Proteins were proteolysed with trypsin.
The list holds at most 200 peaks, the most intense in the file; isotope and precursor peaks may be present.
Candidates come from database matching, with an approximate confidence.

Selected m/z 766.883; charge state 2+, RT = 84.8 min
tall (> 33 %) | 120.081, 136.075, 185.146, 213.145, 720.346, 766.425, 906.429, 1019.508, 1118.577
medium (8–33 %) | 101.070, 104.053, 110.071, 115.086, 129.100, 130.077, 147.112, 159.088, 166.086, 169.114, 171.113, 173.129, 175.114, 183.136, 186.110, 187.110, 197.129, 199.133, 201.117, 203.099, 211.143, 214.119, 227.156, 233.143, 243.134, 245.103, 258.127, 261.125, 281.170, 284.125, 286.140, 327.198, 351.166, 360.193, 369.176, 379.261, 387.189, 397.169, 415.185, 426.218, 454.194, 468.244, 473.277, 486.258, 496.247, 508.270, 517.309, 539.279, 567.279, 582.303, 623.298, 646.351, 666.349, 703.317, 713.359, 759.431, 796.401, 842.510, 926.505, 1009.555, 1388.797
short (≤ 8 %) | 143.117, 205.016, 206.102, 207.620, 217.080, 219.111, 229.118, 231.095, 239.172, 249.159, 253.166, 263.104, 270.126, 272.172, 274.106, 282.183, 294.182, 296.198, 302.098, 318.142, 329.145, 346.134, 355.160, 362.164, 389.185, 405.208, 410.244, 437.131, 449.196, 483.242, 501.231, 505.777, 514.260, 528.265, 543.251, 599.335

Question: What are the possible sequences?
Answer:
  EN[+0.9840]GLVLWPDFWR | firm

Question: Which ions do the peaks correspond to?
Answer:
720.346 y5
1019.508 y7
120.081 imm. F
906.429 y6
1118.577 y8
508.270 y3
397.169 b4-H2O
387.189 a4
496.247 b5-H2O
703.317 y5-NH3
286.140 internal N[+0.9840]GL
796.401 b7-NH3
486.258 a5
415.185 b4
623.298 y4
514.260 b5
217.080 a2
302.098 b3
274.106 a3

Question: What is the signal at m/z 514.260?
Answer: The ion observed at m/z 514.260 is b5. It represents the first 5 residues (ENGLV), charge 1+.